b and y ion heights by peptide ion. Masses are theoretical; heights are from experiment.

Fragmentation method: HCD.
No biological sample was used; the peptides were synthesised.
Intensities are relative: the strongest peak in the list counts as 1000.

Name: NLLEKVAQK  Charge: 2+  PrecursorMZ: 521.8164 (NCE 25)
815.4985; 1000 y7
228.1343; 612 b2
702.4145; 558 y6
408.2529; 386 y7(2+)
464.7949; 278 y8(2+)
341.2183; 248 b3
573.3719; 210 y5
147.1128; 172 y1
346.2085; 117 y3
445.2769; 110 y4
896.5200; 109 b8
768.4614; 75 b7
470.2609; 73 b4
697.4243; 71 b6
275.1714; 59 y2
598.3559; 21 b5
928.5826; 11 y8
351.7109; 5 y6(2+)

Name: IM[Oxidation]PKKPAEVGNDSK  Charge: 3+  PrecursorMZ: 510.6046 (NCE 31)
635.3435; 1000 y12(2+)
916.4371; 360 y9
234.1448; 341 y2
261.1267; 257 b2
648.8345; 153 b12(2+)
520.2361; 123 y5
522.7697; 109 y10(2+)
619.3046; 97 y6
1044.5320; 90 y10
708.8612; 72 y13(2+)
586.8171; 48 y11(2+)
147.1128; 48 y1
748.3472; 47 y7
458.7222; 34 y9(2+)
819.3843; 32 y8
463.2147; 14 y4
614.3694; 12 b5
349.1718; 11 y3
692.3505; 9 b13(2+)
310.1559; 8 y6(2+)
456.2546; 7 b8(2+)
911.5019; 7 b8
505.7888; 7 b9(2+)
591.3210; 6 b11(2+)
1172.6270; 5 y11
391.7333; 4 b7(2+)

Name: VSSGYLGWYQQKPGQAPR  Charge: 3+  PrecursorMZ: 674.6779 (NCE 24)
708.3625; 1000 y12(2+)
918.4630; 891 y16(2+)
764.9046; 516 y13(2+)
961.9790; 410 y17(2+)
874.9470; 278 y15(2+)
187.1077; 249 b2
625.3416; 236 y6
607.3086; 156 b6
679.8518; 155 y11(2+)
846.4363; 151 y14(2+)
586.8122; 141 y10(2+)
875.9310; 91 b16(2+)
776.3832; 68 b14(2+)
505.2805; 65 y9(2+)
175.1190; 56 y1
494.2245; 53 b5
313.1745; 31 y6(2+)
343.2088; 31 y3

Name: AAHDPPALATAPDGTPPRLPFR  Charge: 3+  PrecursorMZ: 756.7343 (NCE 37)
937.5178; 1000 y18(2+)
395.1674; 802 b4
175.1190; 631 y1
280.1404; 429 b3
520.8036; 424 y9(2+)
888.9914; 361 y17(2+)
748.4044; 269 y14(2+)
712.8859; 261 y13(2+)
1040.6000; 247 y9
840.4650; 179 y16(2+)
804.9465; 150 y15(2+)
626.8435; 142 y11(2+)
492.2201; 142 b5
662.3621; 127 y12(2+)